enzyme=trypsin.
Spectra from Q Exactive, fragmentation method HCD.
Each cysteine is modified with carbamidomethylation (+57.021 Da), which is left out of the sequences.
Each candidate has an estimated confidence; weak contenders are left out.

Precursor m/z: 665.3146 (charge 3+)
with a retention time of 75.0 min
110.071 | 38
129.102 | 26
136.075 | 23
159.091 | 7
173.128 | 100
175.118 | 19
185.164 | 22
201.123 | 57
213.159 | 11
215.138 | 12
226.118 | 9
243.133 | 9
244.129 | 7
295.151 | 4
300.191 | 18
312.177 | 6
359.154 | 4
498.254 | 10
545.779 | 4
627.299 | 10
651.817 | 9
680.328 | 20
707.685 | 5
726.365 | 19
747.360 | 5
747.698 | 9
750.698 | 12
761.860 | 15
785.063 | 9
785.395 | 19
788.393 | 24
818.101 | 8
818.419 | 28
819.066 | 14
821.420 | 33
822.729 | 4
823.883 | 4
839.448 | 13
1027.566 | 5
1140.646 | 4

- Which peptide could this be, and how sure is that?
  DKDLYGPDNHLVEWHR (confidence 0.90)

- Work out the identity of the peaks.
  - immonium H, 110.07
- immonium Y, 136.08
- immonium W, 159.09
- y1, 175.12
- b2-H2O, 226.12
- b2, 244.13
- y2-NH3, 295.15
- y2, 312.18
- b3, 359.15
- y3, 498.25
- y8++, 545.78
- y4, 627.30
- y10++, 651.82
- y11++, 680.33
- y5, 726.37
- y12++, 761.86
- y6, 839.45

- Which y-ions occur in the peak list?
  y1, y2, y3, y4, y5, y6, y8, y10, y11 and y12.

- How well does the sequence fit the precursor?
  The calculated m/z is 665.3220, so the error is -11.1 ppm.